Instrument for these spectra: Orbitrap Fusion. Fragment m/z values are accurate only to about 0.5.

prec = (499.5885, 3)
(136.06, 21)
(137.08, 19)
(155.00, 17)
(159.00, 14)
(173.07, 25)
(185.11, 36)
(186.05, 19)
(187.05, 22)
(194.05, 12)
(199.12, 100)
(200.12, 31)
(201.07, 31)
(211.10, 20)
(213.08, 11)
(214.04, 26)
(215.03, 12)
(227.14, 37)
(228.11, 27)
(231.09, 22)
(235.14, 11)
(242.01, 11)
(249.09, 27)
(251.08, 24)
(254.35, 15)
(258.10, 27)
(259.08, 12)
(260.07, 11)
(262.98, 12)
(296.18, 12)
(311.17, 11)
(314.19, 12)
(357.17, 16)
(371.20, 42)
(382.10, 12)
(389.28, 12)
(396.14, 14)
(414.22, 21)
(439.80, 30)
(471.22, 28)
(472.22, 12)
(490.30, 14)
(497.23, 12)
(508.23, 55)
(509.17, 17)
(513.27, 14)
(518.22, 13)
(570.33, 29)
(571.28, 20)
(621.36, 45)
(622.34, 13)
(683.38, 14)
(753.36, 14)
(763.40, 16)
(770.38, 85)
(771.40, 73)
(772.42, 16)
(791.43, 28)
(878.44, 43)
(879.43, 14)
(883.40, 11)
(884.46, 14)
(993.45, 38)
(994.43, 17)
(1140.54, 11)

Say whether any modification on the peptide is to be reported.
Yes. Present: a heavy SILAC label on R12.

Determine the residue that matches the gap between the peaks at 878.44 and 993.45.
Delta = 115.01; match: aspartate (D) (residue mass 115.03).

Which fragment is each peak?
185.11 y1 +R[Label:13C(6)15N(4)]
371.20 y2 +W
508.23 y3 +H
621.36 y4 +L
311.17 y4^2+
791.43 y6 +GL
396.14 y6^2+
878.44 y7 +S
439.80 y7^2+
993.45 y8 +D
497.23 y8^2+
1140.54 y9 +F
357.17 b3 +VQE
763.40 b7
382.10 b7^2+
211.10 b2-NH3
159.00 imm(W)
509.17 y3 13C
622.34 y4 13C
879.43 y7 13C
994.43 y8 13C

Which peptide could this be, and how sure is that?
1. VQEFDSGLLHWR[Label:13C(6)15N(4)], probability 99%

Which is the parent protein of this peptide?
AT-rich interactive domain-containing protein 1A (ARID1A, O14497), residues 1834 to 1845.

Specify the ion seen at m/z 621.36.
Ion: y4. m/z: 621.36. Corresponds to the last 4 residues (LHWR), charge 1+.

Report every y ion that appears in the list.
y1, y2, y3, y4, y6, y7, y8 and y9.